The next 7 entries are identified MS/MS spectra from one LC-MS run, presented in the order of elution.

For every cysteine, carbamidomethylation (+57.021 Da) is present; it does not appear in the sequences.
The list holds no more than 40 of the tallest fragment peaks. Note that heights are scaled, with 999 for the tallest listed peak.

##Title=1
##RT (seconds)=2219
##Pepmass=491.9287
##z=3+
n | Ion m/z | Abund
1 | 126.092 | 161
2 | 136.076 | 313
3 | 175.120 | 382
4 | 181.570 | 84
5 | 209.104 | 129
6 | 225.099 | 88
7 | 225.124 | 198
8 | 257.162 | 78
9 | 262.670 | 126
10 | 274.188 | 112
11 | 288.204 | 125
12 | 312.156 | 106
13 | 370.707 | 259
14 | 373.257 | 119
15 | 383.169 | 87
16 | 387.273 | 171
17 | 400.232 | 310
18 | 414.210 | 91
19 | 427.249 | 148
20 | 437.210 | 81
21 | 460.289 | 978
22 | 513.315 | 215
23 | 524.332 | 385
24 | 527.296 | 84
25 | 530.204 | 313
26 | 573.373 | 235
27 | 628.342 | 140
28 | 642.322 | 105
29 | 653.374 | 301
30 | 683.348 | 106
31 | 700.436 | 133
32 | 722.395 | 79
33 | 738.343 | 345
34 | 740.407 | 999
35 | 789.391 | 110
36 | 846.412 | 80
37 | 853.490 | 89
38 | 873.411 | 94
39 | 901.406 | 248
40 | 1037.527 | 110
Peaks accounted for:
175.120: y1 +R
274.188: y2 +V
373.257: y3 +V
460.289: y4 +S
573.373: y5 +I
1037.527: y9
738.343: b7
901.406: b8 +Y
257.162: y2-NH3
873.411: a8
136.076: Y immonium
Likeliest peptide: IVSHGDEYISVVR 99%
Theoretical neutral mass: 1472.7623 Da
Matched intensity: 36%
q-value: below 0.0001

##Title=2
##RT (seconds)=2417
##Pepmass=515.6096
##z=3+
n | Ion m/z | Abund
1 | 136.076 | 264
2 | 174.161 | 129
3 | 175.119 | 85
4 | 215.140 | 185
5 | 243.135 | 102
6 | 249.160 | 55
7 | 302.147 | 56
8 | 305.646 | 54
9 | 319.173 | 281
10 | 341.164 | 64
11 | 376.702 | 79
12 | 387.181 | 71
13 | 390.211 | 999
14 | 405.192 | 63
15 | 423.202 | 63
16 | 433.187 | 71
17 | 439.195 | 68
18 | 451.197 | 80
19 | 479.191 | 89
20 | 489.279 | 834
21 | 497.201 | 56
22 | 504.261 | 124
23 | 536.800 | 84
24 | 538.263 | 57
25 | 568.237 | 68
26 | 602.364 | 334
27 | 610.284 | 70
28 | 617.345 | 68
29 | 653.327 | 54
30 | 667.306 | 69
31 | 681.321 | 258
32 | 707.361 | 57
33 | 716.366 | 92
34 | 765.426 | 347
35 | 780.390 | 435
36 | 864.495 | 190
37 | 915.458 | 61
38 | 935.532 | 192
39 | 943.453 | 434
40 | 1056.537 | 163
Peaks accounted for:
175.119: y1 +R
319.173: y3 +SG
390.211: y4 +A
489.279: y5 +V
602.364: y6 +L
765.426: y7 +Y
864.495: y8 +V
935.532: y9 +A
536.800: y10^2+ +H
716.366: y13^2+ +EET
243.135: b2 +LE
610.284: b5 +ETH
305.646: b5^2+
681.321: b6 +A
341.164: b6^2+
780.390: b7 +V
943.453: b8 +Y
1056.537: b9 +L
302.147: y3-NH3
707.361: y13-H2O^2+
215.140: a2
653.327: a6
915.458: a8
439.195: ETHA internal
497.201: EETH internal
136.076: Y immonium
Likeliest peptide: LEETHAVYLVASGR 99%
Theoretical neutral mass: 1543.7995 Da
Matched intensity: 84%
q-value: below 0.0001

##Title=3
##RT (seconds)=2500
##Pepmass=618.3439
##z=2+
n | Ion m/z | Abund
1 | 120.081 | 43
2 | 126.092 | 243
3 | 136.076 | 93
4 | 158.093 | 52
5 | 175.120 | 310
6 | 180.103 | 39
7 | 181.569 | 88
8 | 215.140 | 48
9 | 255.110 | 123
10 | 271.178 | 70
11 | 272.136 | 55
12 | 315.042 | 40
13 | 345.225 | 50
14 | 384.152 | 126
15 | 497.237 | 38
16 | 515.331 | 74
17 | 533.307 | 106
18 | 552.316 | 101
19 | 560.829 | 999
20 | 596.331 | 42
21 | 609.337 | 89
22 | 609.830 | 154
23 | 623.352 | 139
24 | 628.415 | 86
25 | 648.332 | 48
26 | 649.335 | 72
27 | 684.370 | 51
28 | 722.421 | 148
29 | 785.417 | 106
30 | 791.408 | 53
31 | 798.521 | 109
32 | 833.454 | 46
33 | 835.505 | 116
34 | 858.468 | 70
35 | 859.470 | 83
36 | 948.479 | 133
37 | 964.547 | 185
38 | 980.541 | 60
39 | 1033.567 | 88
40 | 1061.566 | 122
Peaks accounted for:
175.120: y1 +R
552.316: y4 +TYL
623.352: y5 +A
722.421: y6 +V
835.505: y7 +I
964.547: y8 +E
560.829: y9^2+ +R
272.136: b2 +DR
684.370: b6
785.417: b7 +T
948.479: b8 +Y
1061.566: b9 +L
158.093: y1-NH3
271.178: y2-NH3
255.110: b2-NH3
384.152: b3-NH3
497.237: b4-NH3
1033.567: a9
609.337: p-H2O^2+
609.830: p-NH3^2+
136.076: Y immonium
Likeliest peptide: DREIVATYLR 99%
Theoretical neutral mass: 1234.6670 Da
Matched intensity: 70%
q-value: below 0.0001

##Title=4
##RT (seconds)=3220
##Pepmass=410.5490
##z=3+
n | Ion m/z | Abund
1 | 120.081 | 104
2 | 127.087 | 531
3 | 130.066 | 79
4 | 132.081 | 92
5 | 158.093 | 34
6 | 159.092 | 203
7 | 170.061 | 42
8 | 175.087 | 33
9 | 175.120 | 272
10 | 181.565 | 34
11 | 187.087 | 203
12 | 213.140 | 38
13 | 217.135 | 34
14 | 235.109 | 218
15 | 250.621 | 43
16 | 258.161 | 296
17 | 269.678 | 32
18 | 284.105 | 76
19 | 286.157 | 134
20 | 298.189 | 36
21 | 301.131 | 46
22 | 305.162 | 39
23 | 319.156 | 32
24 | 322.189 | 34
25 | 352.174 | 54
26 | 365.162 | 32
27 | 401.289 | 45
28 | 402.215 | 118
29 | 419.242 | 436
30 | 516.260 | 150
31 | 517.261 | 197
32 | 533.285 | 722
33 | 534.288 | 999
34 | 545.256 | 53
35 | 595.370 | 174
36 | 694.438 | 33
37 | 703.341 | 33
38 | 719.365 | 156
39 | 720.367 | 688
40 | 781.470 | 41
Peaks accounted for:
175.120: y1 +R
401.289: y3 +II
269.678: y4^2+ +H
595.370: y5 +G
298.189: y5^2+
694.438: y6 +V
781.470: y7 +S
158.093: y1-NH3
235.109: a2
120.081: F immonium
Likeliest peptide: DFADSVGHIIR 90%
Theoretical neutral mass: 1228.6200 Da
Matched intensity: 15%
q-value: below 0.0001

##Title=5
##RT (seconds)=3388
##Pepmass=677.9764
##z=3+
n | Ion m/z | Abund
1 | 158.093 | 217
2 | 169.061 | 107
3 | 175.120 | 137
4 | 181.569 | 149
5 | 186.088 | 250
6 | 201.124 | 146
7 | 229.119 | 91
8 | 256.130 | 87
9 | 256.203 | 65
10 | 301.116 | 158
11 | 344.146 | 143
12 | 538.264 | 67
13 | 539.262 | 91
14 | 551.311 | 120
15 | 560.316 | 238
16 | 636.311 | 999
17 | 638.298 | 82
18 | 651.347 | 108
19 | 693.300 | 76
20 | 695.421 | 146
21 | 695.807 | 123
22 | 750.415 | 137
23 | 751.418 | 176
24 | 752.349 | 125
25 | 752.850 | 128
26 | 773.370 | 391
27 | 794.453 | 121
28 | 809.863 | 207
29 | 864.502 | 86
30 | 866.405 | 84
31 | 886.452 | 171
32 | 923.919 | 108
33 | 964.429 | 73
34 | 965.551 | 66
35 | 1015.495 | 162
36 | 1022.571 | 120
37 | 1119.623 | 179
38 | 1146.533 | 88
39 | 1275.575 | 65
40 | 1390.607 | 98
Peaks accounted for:
175.120: y1 +R
539.262: y4 +YNS
636.311: y5 +P
773.370: y6 +H
886.452: y7 +L
1015.495: y8 +E
1146.533: y9 +M
1275.575: y10 +E
638.298: y10^2+
1390.607: y11 +D
695.807: y11^2+
752.349: y12^2+ +L
809.863: y13^2+ +D
866.405: y14^2+ +L
923.919: y15^2+ +D
186.088: b2 +NA
301.116: b3 +D
169.061: b2-NH3
158.093: a2
201.124: DL-CO internal
229.119: DL internal
344.146: DLD internal
752.850: y12^2+ isotope
Likeliest peptide: NADLDLDEMELHPYNSR 99%
Theoretical neutral mass: 2030.9004 Da
Matched intensity: 67%
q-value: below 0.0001

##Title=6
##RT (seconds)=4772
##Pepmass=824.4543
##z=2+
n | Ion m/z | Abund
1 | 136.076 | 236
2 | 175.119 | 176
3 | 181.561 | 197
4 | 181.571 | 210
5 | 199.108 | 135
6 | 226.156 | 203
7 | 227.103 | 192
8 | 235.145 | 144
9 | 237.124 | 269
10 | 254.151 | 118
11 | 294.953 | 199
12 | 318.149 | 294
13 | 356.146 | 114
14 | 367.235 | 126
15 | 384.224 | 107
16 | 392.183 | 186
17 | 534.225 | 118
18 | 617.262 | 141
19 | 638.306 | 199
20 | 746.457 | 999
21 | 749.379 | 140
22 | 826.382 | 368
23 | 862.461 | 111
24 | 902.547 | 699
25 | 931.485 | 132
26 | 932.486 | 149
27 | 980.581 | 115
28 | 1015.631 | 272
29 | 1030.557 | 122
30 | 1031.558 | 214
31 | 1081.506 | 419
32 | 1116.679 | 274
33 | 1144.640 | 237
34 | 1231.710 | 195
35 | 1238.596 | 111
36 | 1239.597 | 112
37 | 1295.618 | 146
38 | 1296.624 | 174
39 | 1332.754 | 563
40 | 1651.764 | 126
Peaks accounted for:
175.119: y1 +R
931.485: y8
1030.557: y9 +V
392.183: b3 +VYE
235.145: a2
136.076: Y immonium
932.486: y8 isotope
Likeliest peptide: VYEIIVESVVNEVR 90%
Theoretical neutral mass: 1646.8879 Da
Matched intensity: 13%
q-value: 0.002

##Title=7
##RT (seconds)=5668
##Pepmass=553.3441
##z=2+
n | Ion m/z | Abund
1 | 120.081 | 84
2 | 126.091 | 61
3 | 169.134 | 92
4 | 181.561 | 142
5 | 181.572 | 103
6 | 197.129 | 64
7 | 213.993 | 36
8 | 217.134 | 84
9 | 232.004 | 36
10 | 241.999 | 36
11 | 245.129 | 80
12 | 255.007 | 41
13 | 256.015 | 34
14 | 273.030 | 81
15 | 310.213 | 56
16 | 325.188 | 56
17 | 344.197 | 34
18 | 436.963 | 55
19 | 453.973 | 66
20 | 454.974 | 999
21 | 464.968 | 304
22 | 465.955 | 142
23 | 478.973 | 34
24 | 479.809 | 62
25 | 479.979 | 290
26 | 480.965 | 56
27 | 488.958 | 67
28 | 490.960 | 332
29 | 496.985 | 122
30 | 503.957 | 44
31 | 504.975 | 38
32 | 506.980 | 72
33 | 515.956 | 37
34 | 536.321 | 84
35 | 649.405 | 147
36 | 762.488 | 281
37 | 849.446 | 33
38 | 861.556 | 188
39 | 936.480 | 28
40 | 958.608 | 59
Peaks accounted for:
536.321: y4
649.405: y5 +L
762.488: y6 +L
861.556: y7 +V
958.608: y8 +P
479.809: y8^2+
245.129: b2 +FP
344.197: b3 +V
217.134: a2
310.213: PVL internal
120.081: F immonium
Likeliest peptide: FPVLLTFLR 99%
Theoretical neutral mass: 1104.6696 Da
Matched intensity: 25%
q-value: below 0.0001

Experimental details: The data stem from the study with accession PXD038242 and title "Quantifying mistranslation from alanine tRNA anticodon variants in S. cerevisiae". Material from Saccharomyces cerevisiae was analysed. Cleavage enzyme: trypsin. Instrument: Orbitrap Eclipse, HCD.